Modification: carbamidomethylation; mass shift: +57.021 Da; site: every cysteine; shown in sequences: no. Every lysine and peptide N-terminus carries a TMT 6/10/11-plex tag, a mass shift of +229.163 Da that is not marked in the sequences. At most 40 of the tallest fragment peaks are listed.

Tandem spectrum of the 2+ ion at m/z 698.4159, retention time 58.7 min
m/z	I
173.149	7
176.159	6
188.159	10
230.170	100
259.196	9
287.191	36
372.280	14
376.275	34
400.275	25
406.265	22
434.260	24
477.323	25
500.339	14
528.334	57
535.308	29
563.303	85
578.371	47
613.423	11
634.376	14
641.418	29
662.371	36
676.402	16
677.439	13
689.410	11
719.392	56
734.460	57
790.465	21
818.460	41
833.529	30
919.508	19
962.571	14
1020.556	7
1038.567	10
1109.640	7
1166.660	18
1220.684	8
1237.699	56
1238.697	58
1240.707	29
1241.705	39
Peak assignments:
376.275 y1
477.323 y2
578.371 y3
677.439 y4
734.460 y5
833.529 y6
962.571 y7
1109.640 y8
287.191 b1
434.260 b2
563.303 b3
662.371 b4
719.392 b5
818.460 b6
919.508 b7
1020.556 b8
259.196 a1
406.265 a2
535.308 a3
634.376 a4
790.465 a6
689.410 p-H2O^2+
230.170 intact tag
Plausible peptides:
1. GFEVGVTTK (firm, 99%)
Modified residues: only the fixed ones
Mass error: -0.2 ppm
Intensity explained: 65%
Bond coverage: 8 of 8
Measured neutral mass: 1394.817 Da

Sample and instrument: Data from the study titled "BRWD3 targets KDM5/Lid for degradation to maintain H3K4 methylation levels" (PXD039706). The material is from Drosophila melanogaster. Experimental condition: material: embryos; time: 18-24 h after egg laying; extract: anti-HA immunoprecipitation; mixed conditions: BRWD3-HA IP and Oregon-R control IP, 3 replicates each. The protease here was trypsin. MS instrument: Orbitrap Fusion | fragmentation: HCD.